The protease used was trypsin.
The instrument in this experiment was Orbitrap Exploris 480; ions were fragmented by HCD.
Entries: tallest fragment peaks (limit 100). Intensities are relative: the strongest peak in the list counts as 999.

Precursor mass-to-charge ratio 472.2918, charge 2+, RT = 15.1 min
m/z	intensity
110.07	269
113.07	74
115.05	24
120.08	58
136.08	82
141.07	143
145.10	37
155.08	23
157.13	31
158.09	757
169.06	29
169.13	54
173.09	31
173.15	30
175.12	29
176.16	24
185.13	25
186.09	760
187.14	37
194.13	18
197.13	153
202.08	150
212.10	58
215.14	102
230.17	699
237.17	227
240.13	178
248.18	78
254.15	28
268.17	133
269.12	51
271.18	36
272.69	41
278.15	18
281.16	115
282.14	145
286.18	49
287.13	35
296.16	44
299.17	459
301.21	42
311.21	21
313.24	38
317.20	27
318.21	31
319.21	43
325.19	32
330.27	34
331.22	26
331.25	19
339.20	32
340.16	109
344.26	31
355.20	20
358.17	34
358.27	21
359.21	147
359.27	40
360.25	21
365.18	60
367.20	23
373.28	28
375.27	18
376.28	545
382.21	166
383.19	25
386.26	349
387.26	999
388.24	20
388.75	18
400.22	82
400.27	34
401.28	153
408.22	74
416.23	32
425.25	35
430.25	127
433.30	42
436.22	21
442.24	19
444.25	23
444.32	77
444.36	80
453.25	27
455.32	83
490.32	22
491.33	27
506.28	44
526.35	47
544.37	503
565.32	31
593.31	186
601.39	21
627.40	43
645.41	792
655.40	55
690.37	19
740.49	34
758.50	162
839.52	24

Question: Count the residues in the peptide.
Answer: 7 amino acid residues.

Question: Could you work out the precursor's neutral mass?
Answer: In daltons, 942.569, from (m/z − 1.00728) × 2.

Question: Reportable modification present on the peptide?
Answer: The answer is yes: a TMT 6/10/11-plex tag on K7.

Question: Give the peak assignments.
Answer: y4 645.41; b2 186.09; a2 158.09; whole tag 230.17; y1 376.28; y3 544.37; b3 299.17; b4-H2O 382.21; y5 758.50; internal LT-H2O 197.13; b3-NH3 282.14; internal ALT-H2O 268.17; b3-H2O 281.16; internal LT 215.14; b4 400.22; internal ALT 286.18; y3-H2O 526.35; y4-H2O 627.40; internal TA-CO 145.10; internal LT-CO 187.14; a3 271.18; y5-H2O 740.49; internal AL-CO 157.13; internal TA 173.09; b2-NH3 169.06; b5-H2O 453.25; internal AL 185.13; b4-NH3 383.19; internal TA-H2O 155.08; y1-H2O 358.27

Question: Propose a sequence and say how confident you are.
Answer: NALTAPK(tmt) [90%]

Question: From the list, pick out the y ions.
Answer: y1, y3, y4 and y5.

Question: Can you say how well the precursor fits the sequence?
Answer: The calculated m/z equals 472.2923; accordingly, the error equals -1.1 ppm.